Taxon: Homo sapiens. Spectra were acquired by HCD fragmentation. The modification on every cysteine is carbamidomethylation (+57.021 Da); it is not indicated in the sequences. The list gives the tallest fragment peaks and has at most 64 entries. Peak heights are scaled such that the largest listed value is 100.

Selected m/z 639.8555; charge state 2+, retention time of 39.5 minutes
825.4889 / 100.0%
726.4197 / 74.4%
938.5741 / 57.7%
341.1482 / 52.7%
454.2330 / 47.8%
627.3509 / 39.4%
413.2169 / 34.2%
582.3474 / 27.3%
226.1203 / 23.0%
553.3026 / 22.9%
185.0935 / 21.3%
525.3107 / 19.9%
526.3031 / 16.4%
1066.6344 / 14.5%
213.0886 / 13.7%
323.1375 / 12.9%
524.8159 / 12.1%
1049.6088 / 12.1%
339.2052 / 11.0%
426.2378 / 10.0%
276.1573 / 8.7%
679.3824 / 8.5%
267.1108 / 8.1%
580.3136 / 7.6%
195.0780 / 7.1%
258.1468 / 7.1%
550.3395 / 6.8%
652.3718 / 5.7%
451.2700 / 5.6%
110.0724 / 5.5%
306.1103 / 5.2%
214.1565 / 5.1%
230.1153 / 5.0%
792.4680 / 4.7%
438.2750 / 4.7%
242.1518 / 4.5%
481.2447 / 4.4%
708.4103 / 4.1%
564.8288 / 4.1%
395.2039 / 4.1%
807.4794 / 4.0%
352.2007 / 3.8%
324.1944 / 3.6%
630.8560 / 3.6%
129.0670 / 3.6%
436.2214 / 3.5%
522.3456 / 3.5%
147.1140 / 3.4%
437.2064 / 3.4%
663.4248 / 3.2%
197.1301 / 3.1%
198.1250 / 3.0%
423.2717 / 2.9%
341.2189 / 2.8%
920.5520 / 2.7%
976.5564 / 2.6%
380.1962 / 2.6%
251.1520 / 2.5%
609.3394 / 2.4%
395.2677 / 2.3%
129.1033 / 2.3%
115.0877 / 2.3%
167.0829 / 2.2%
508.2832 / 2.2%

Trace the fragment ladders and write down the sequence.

The precursor ion at m/z 639.8555 carries charge 2+, so its neutral mass is 1277.696 Da.

Take water plus a proton (19.018) as the start and read the y series from the C-terminus:
y1 147.1140: +128.0962 = K
y2 276.1573: +129.0433 = E
y3 413.2169: +137.0596 = H
y4 526.3031: +113.0862 = L/I
y5 627.3509: +101.0478 = T
y6 726.4197: +99.0688 = V
y7 825.4889: +99.0692 = V
y8 938.5741: +113.0852 = L/I
y9 1066.6344: +128.0603 = Q
From the final y ion to the full peptide (MH+): 212.07 = maybe D + P; order not shown

b series, N-terminal residue first, counted from a proton (1.007):
b2 213.0886: +212.0813 = maybe D + P; order not shown
b3 341.1482: +128.0596 = Q
b4 454.2330: +113.0848 = L/I
b5 553.3026: +99.0696 = V
b6 652.3718: +99.0692 = V

These steps get as far as [gap 212.0813]QLVVTLHEK, leaving the gaps open. L stands for leucine or isoleucine, which have the same mass.

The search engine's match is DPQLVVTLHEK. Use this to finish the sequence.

Gap 212.0813 -> DP (212.080)
Whole peptide: calculated 1277.698 Da, measured 1277.696.

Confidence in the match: almost certain, 99%
Assigned peaks: 110.0724 [imm(H)] | 129.1033 [y1-H2O] | 147.1140 [y1] | 185.0935 [a2] | 195.0780 [b2-H2O] | 198.1250 [PQ-CO internal] | 213.0886 [b2] | 214.1565 [QL-CO internal] | 226.1203 [PQ internal] | 242.1518 [QL internal] | 251.1520 [LH internal] | 258.1468 [y2-H2O] | 267.1108 [HE internal] | 276.1573 [y2] | 323.1375 [b3-H2O] | 339.2052 [PQL internal] | 341.1482 [b3] | 341.2189 [QLV internal] | 352.2007 [TLH internal] | 380.1962 [LHE internal] | 395.2039 [y3-H2O] | 413.2169 [y3] | 426.2378 [a4] | 436.2214 [b4-H2O] | 437.2064 [b4-NH3] | 438.2750 [PQLV internal] | 451.2700 [VTLH internal] | 454.2330 [b4] | 481.2447 [TLHE internal] | 524.8159 [y9-H2O++] | 525.3107 [y9-NH3++] | 526.3031 [y4] | 553.3026 [b5] | 582.3474 [y10++] | 609.3394 [y5-H2O] | 627.3509 [y5] | 630.8560 [precursor-H2O++] | 652.3718 [b6] | 708.4103 [y6-H2O] | 726.4197 [y6] | 807.4794 [y7-H2O] | 825.4889 [y7] | 938.5741 [y8] | 1049.6088 [y9-NH3] | 1066.6344 [y9]